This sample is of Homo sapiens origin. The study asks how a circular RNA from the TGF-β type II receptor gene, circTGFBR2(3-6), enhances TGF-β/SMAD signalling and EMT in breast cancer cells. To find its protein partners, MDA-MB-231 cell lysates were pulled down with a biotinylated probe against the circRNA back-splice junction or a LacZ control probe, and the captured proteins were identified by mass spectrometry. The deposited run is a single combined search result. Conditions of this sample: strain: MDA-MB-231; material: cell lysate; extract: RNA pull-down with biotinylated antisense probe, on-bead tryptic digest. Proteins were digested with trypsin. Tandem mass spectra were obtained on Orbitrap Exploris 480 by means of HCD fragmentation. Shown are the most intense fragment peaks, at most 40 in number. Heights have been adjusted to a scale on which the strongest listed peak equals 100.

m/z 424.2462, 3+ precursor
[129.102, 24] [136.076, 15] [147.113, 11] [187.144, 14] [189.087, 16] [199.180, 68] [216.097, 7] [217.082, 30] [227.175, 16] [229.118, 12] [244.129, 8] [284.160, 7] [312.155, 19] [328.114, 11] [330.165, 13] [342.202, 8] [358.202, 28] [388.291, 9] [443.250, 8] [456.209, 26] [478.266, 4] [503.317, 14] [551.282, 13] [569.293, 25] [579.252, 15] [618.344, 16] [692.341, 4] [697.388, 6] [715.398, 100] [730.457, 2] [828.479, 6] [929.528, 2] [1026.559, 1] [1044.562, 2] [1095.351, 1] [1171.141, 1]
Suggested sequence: LIDTIPDDKLK, probability 99%
Modified residues: none; Explained intensity: 85%; Cleavages seen: 8 of 10; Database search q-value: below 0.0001; Observed mass: 1269.717 Da
Annotation: y1 = 147.11; y3 = 388.29; y4 = 503.32; y5 = 618.34; y6 = 715.40; y6^2+ = 358.20; y7 = 828.48; y8 = 929.53; y9 = 1044.56; b2 = 227.18; b3 = 342.20; b4 = 443.25; y1-H2O = 129.10; y6-H2O = 697.39; a2 = 199.18; internal-DT-CO = 189.09; internal-DT = 217.08; internal-ID = 229.12; internal-DK = 244.13; internal-IDT-H2O = 312.16; internal-PDD = 328.11; internal-IDT = 330.17; internal-PDDK = 456.21; internal-PDDKL = 569.29